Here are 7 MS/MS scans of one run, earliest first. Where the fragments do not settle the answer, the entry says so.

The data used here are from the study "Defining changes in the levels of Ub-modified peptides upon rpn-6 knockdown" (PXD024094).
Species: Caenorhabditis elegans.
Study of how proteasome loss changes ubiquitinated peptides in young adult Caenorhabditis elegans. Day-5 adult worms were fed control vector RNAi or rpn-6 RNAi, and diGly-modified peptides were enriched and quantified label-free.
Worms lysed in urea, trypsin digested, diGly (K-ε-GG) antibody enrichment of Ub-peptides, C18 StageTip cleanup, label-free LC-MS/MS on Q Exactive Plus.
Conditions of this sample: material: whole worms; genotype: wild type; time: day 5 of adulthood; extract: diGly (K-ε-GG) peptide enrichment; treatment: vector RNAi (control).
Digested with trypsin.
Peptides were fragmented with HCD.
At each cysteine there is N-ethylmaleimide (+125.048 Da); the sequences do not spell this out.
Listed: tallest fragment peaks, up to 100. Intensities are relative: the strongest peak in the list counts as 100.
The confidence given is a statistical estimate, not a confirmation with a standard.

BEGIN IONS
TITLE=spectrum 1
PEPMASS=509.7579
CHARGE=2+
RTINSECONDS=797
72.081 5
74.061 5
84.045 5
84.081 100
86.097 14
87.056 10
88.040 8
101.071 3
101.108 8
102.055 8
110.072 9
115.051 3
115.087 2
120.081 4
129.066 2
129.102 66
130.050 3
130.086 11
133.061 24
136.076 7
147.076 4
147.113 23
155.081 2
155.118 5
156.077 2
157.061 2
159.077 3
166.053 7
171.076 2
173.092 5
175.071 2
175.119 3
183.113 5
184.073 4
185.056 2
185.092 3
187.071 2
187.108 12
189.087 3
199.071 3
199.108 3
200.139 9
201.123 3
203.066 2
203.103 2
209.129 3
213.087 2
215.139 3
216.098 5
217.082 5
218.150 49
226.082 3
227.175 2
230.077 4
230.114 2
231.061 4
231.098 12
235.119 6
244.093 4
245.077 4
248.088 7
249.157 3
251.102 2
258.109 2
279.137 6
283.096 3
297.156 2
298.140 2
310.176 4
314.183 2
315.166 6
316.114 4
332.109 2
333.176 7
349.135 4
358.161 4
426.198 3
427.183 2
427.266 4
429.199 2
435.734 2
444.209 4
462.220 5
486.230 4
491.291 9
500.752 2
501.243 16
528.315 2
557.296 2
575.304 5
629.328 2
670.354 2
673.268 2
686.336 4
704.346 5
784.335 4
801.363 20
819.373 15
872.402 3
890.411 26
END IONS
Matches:
1) KADELEDAK (very high)
Modified residues: none; Precursor error: +3.3 ppm; Explained intensity: 63%; Backbone bonds with an ion: 8 of 8; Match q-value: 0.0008; Cleavage: one end was not made by the enzyme
Peaks accounted for: 84.081 is immonium K-17, 129.102 is y1-18, 218.150 is y2, 890.411 is y8, 147.113 is y1, 801.363 is b7, 501.243 is p-17^2+, 819.373 is y7, 86.097 is immonium L/I, 130.086 is y1-17, 200.139 is b2, 102.055 is immonium E, 88.040 is immonium D, 101.108 is a1, 333.176 is y3, 315.166 is b3, 462.220 is y4, 575.304 is y5, 84.045 is immonium E-18, 704.346 is y6, 183.113 is b2-17, 686.336 is b6, 358.161 is int DEL, 444.209 is b4, 316.114 is int ADE, 784.335 is b7-17, 872.402 is b8, 426.198 is b4-18, 201.123 is y2-17, 500.752 is p-18^2+, 298.140 is b3-17, 297.156 is b3-18, 427.183 is b4-17, 429.199 is int ADEL, 557.296 is b5

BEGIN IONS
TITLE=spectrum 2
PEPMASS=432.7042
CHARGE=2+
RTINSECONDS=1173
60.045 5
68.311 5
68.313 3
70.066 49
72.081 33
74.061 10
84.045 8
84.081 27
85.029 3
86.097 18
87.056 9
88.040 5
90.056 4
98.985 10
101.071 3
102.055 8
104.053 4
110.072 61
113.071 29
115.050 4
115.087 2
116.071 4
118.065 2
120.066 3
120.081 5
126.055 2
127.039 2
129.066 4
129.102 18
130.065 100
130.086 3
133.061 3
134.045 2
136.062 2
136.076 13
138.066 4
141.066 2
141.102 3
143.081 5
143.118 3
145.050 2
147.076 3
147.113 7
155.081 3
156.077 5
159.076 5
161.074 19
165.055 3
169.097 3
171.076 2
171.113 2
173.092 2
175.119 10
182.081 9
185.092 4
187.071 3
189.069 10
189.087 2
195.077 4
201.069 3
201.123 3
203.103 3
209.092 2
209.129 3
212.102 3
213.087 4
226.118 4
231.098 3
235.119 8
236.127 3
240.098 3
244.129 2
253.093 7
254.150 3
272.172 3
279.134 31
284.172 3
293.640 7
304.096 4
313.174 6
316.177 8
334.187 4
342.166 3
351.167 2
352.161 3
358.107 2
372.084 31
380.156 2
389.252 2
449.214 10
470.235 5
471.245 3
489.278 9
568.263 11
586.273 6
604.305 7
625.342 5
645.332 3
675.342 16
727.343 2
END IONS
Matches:
1) HPVHDPY (low)
Peaks accounted for: 110.072 is immonium H, 70.066 is immonium P, 72.081 is immonium V, 279.134 is y2, 136.076 is immonium Y, 568.263 is b5-18, 449.214 is int PVHD, 182.081 is y1, 316.177 is b3-18, 235.119 is b2, 293.640 is b5^2+, 586.273 is b5, 88.040 is immonium D, 334.187 is b3, 342.166 is b6^2+, 471.245 is b4, 236.127 is b4^2+, 352.161 is int VHD, 727.343 is y6

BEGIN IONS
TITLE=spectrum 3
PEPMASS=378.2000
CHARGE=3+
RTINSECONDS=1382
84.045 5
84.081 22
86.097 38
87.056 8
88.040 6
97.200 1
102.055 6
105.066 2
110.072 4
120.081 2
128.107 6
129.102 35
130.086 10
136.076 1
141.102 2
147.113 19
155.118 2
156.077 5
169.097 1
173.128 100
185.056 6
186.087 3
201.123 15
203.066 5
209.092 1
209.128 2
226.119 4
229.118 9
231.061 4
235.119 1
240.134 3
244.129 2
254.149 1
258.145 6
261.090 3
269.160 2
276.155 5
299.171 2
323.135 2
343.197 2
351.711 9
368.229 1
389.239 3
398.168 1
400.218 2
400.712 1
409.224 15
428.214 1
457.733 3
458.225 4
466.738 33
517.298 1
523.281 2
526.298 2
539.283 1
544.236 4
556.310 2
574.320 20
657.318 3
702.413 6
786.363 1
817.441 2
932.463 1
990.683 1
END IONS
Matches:
1) SIDDKGQLEK (very high)
Modified residues: none; Precursor error: +0.9 ppm; Explained intensity: 85%; Backbone bonds with an ion: 9 of 9; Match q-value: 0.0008; Cleavage: one end was not made by the enzyme
Peaks accounted for: 173.128 is a2, 86.097 is immonium L/I, 129.102 is y1-18, 466.738 is y8^2+, 84.081 is immonium K-17, 574.320 is y5, 147.113 is y1, 201.123 is b2, 409.224 is y7^2+, 130.086 is y1-17, 351.711 is y6^2+, 229.118 is int ID, 258.145 is y2-18, 102.055 is immonium E, 88.040 is immonium D, 702.413 is y6, 84.045 is immonium E-18, 203.066 is int DD-28, 276.155 is y2, 458.225 is y8-17^2+, 231.061 is int DD, 457.733 is y8-18^2+, 389.239 is y3, 186.087 is int GQ, 299.171 is int GQL, 343.197 is y6-17^2+, 400.218 is y7-18^2+, 244.129 is int DK, 523.281 is y9^2+, 817.441 is y7, 556.310 is y5-18, 428.214 is int GQLE, 517.298 is y4, 932.463 is y8, 400.712 is y7-17^2+

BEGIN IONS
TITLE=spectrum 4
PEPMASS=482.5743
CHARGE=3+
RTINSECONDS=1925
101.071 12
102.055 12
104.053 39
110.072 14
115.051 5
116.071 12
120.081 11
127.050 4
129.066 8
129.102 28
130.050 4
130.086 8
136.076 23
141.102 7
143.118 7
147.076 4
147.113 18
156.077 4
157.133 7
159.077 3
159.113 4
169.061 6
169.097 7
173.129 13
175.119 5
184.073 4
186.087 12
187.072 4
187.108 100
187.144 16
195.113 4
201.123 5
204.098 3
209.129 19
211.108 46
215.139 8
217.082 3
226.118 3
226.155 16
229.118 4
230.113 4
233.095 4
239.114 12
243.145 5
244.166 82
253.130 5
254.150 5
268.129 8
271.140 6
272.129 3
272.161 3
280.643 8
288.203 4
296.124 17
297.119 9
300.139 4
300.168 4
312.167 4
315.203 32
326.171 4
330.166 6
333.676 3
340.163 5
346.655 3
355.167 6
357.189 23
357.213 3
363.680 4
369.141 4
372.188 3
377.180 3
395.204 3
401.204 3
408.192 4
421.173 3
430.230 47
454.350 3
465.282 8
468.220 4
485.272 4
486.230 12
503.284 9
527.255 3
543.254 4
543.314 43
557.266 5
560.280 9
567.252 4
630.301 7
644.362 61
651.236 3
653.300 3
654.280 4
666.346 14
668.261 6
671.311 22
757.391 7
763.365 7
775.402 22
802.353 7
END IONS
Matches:
1) NK[+114.0429]EGQMTIDAPK (very high)
Modified residues: a diglycine remnant of ubiquitin on K2; Precursor error: +2.1 ppm; Explained intensity: 54%; Backbone bonds with an ion: 10 of 11; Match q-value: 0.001; Cleavage: one end was not made by the enzyme
Peaks accounted for: 244.166 is y2, 644.362 is y6, 430.230 is y4, 543.314 is y5, 104.053 is immonium M, 315.203 is y3, 129.102 is y1-18, 357.189 is b2, 671.311 is b5, 775.402 is y7, 147.113 is y1, 226.155 is y2-18, 187.144 is int TI-28, 102.055 is immonium E, 486.230 is b3, 101.071 is immonium Q, 186.087 is int GQ, 215.139 is int TI, 130.086 is y1-17, 802.353 is b6, 169.097 is int AP, 141.102 is int AP-28, 757.391 is y7-18, 330.166 is int TID, 169.061 is int EG-18, 201.123 is int ID-28, 340.163 is b2-17, 557.266 is int K[+114.0429]EGQ, 229.118 is int ID, 654.280 is b5-17, 187.072 is int EG, 543.254 is b4, 233.095 is int MT, 468.220 is b3-18, 653.300 is b5-18, 159.077 is int EG-28, 401.204 is int TIDA, 372.188 is int K[+114.0429]E, 272.129 is b4^2+, 272.161 is y5^2+

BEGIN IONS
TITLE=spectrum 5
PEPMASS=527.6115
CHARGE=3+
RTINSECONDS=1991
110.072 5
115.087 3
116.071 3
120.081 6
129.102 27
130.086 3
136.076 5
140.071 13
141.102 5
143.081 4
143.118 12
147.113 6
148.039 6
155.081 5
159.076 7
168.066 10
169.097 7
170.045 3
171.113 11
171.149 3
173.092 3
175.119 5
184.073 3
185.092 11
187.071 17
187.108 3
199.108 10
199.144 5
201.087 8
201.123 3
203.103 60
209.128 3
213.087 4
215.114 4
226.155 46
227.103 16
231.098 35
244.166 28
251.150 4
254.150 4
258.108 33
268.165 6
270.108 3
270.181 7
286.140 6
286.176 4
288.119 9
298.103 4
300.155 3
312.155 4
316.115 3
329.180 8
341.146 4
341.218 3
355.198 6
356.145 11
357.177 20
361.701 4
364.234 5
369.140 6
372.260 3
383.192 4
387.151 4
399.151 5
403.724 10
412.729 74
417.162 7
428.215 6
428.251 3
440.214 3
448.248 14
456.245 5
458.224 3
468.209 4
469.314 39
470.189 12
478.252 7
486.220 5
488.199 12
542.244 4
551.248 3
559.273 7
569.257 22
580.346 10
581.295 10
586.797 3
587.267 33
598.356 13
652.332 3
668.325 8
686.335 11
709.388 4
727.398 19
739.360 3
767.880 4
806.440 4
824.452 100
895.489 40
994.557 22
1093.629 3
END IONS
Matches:
1) TEGEAVVAPEEPKPK (very high)
Modified residues: none; Precursor error: +2.1 ppm; Explained intensity: 82%; Backbone bonds with an ion: 13 of 14; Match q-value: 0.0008; Cleavage: one end was not made by the enzyme
Peaks accounted for: 824.452 is y7, 412.729 is y7^2+, 203.103 is a2, 226.155 is y2-18, 895.489 is y8, 469.314 is y4, 231.098 is b2, 258.108 is int GEA, 587.267 is b6, 244.166 is y2, 129.102 is y1-18, 569.257 is b6-18, 994.557 is y9, 357.177 is int GEAV, 727.398 is y6, 187.071 is int EG, 227.103 is int PE, 448.248 is y8^2+, 598.356 is y5, 470.189 is b5-18, 143.118 is int AV-28, 488.199 is b5, 356.145 is int PEE, 171.113 is int AV, 686.335 is b7, 581.295 is int PEEPK, 403.724 is y7-18^2+, 580.346 is y5-18, 199.108 is int PE-28, 288.119 is b3, 668.325 is b7-18, 201.087 is int EA, 270.181 is int AVV, 559.273 is a6, 417.162 is b4, 159.076 is int EG-28, 169.097 is int AP, 147.113 is y1, 355.198 is y6-18^2+, 268.165 is int VAP, 141.102 is int AP-28, 199.144 is int VV, 399.151 is b4-18, 298.103 is int EGE-18, 213.087 is b2-18, 387.151 is int EGEA, 709.388 is y6-18, 806.440 is y7-18, 270.108 is b3-18, 1093.629 is y10, 372.260 is y3, 341.218 is int AVVA, 300.155 is int EAV, 316.115 is int EGE, 130.086 is y1-17, 173.092 is int EA-28, 171.149 is int VV-28, 739.360 is b8-18

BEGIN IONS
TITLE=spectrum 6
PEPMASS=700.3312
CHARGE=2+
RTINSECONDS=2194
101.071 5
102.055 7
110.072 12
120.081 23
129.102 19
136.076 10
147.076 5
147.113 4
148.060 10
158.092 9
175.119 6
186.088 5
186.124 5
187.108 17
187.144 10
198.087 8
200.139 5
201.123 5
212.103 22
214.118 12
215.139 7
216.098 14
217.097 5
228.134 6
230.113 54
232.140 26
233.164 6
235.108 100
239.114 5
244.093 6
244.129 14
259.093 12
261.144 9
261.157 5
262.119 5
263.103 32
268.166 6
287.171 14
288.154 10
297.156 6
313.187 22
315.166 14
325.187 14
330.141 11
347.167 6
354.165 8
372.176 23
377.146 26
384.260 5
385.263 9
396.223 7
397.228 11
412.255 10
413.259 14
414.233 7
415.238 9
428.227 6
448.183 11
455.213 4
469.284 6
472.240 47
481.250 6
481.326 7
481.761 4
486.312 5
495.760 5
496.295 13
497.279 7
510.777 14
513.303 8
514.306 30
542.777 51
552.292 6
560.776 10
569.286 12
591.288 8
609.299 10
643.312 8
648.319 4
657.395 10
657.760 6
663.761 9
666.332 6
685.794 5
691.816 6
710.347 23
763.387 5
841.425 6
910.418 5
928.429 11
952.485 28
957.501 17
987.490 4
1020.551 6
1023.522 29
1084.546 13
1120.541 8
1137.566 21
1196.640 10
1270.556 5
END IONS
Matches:
1) DFNAK[+114.0429]THPNIE (very high)
Modified residues: a diglycine remnant of ubiquitin on K5; Precursor error: -3.5 ppm; Explained intensity: 39%; Backbone bonds with an ion: 8 of 10; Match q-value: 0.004; Cleavage: one end was not made by the enzyme
Peaks accounted for: 235.108 is a2, 472.240 is y4, 263.103 is b2, 1023.522 is y8, 952.485 is y7, 377.146 is b3, 120.081 is immonium F, 710.347 is y6, 1137.566 is y9, 325.187 is int PNI, 110.072 is immonium H, 569.286 is y9^2+, 448.183 is b4, 928.429 is b7, 148.060 is y1, 609.299 is y5, 560.776 is y9-17^2+, 261.144 is y2, 1120.541 is y9-17, 591.288 is y5-18, 102.055 is immonium E, 691.816 is p-17^2+, 428.227 is int NAK[+114.0429], 347.167 is y6-17^2+, 552.292 is int AK[+114.0429]TH, 481.250 is int K[+114.0429]TH, 910.418 is b7-18, 455.213 is y4-17

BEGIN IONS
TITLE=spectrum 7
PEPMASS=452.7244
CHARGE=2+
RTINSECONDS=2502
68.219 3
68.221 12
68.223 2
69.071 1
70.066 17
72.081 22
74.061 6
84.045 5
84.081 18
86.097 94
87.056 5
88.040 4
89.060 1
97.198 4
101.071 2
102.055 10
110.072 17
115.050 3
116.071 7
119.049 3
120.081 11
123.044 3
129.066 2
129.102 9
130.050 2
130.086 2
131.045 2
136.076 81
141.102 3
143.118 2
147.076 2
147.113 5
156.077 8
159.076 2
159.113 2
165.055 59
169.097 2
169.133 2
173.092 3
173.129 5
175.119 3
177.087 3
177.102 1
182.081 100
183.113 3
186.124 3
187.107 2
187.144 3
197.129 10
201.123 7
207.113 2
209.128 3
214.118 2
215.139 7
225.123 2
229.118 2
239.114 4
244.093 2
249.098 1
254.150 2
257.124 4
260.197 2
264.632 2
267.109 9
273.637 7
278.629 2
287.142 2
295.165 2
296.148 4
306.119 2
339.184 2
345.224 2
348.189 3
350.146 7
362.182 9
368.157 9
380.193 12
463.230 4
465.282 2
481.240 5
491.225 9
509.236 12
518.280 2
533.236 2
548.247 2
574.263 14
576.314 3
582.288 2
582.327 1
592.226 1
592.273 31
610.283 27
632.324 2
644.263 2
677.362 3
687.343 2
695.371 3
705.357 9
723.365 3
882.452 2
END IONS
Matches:
1) EIHETLY (moderate)
Peaks accounted for: 182.081 is y1, 86.097 is immonium L/I, 136.076 is immonium Y, 592.273 is b5-18, 610.283 is b5, 110.072 is immonium H, 509.236 is b4, 380.193 is b3, 102.055 is a1, 705.357 is b6-18, 267.109 is int HE, 368.157 is int HET, 491.225 is b4-18, 215.139 is a2, 350.146 is int HET-18, 74.061 is immonium T, 84.045 is immonium E-18, 481.240 is a4, 239.114 is int HE-28, 723.365 is b6, 695.371 is a6, 582.288 is a5, 295.165 is y2, 225.123 is b2-18, 249.098 is int HE-18